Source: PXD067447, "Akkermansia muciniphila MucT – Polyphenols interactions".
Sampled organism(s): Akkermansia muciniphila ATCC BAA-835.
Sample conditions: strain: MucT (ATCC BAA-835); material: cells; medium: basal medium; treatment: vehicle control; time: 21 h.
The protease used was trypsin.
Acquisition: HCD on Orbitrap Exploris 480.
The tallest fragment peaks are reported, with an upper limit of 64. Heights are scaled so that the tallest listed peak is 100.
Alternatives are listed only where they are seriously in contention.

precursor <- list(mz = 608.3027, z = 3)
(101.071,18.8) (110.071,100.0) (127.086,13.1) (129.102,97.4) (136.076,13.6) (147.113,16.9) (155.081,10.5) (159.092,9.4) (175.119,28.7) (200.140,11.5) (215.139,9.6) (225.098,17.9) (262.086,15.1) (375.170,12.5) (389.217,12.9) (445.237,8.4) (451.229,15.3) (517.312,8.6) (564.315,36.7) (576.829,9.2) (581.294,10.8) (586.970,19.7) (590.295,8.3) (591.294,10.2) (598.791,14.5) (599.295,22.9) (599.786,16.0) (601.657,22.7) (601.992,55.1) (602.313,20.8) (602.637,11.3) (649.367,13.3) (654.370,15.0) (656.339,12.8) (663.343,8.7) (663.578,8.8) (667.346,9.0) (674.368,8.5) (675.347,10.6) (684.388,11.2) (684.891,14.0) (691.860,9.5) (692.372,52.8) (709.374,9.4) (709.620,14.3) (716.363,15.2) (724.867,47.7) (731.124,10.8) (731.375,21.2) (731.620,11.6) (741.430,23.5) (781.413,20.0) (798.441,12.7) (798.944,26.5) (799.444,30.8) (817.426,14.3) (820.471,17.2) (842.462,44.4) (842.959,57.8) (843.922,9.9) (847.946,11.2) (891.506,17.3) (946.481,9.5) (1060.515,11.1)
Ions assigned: 101.071 -> immonium Q | 110.071 -> immonium H | 136.076 -> immonium Y | 175.119 -> y1 | 262.086 -> b2 | 375.170 -> b3 | 389.217 -> internal-QLF | 451.229 -> y3 | 517.312 -> internal-KQLF | 564.315 -> y4 | 586.970 -> precursor-CH4SO^3 | 656.339 -> y10^2 | 674.368 -> y5-H2O | 675.347 -> y5-NH3 | 692.372 -> y5 | 724.867 -> y11^2 | 781.413 -> y12^2 | 820.471 -> y6 | 891.506 -> y7
Plausible peptides:
#1 M(ox)NIHEYQAKQLFER (prob. 99%)
Modified residues: oxidation on M1 | Bond coverage: 9 of 13 | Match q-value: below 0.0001 | From protein: Succinate--CoA ligase [ADP-forming] subunit beta (sucC, B2UMH5) | Residues: 1-14 | Order taken from the database: M1-N2, E5-Q7, F12-E13